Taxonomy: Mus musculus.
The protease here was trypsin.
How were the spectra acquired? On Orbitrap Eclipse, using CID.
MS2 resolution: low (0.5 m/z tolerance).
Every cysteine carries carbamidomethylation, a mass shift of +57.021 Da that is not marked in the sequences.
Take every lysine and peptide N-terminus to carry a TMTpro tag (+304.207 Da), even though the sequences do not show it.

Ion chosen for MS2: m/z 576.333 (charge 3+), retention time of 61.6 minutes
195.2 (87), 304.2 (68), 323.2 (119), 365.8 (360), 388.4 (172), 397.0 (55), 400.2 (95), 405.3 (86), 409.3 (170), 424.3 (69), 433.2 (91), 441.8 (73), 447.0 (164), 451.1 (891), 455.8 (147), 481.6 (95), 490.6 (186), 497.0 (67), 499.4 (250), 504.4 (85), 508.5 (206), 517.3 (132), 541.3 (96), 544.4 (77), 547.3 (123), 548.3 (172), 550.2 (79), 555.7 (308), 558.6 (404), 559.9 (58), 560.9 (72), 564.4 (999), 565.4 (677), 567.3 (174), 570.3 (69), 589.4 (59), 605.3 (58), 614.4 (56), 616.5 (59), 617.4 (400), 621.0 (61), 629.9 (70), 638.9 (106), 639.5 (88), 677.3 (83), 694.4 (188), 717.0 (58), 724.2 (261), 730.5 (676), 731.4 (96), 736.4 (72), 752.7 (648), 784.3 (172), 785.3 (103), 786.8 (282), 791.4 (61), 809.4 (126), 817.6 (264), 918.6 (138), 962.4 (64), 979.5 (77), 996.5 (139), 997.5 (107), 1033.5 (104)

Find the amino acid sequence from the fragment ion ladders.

Precursor m/z 576.333, charge 3+, neutral mass 1725.977 Da.

Stepping through the y ions from the C-terminus, beginning from water plus a proton (19.018):
y2 565.4: +546.4 = a gap, perhaps K(+304.21) + N
y3 694.4: +129.0 = E
y4 809.4: +115.0 = D
Step from the last y ion to MH+: 917.6 = an unresolved gap

Starting from a proton (1.007), the b series reads from the N-terminus:
b2 504.4: +503.4 = a gap, perhaps A + Q, after taking off the terminal +304.21
b3 617.4: +113.0 = L/I
b4 730.5: +113.1 = L/I
b5 817.6: +87.1 = S
b6 918.6: +101.0 = T

Partial sequence: [gap 503.4]LLSTDE[gap 546.4]. L stands for leucine or isoleucine, which have the same mass.

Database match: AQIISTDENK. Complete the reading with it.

503.4: [TMTpro]-AQ, 503.303 by calculation
546.4: NK[TMTpro], 546.345 by calculation
Calculated mass 1725.976 Da; observed 1725.977 Da.

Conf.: 0.99
Ion assignments: 565.4 [y2]; 694.4 [y3]; 809.4 [y4]; 405.3 [y4²⁺]; 455.8 [y5²⁺]; 499.4 [y6²⁺]; 555.7 [y7²⁺]; 504.4 [b2]; 617.4 [b3]; 730.5 [b4]; 365.8 [b4²⁺]; 817.6 [b5]; 409.3 [b5²⁺]; 918.6 [b6]; 517.3 [b7²⁺]; 638.9 [b9²⁺]; 548.3 [y2-NH3]; 791.4 [y4-H2O]; 979.5 [y6-H2O]; 451.1 [b6-H2O²⁺]; 508.5 [b7-H2O²⁺]; 629.9 [b9-H2O²⁺]; 589.4 [a3]; 570.3 [precursor-H2O³⁺]; 731.4 [b4 isotope]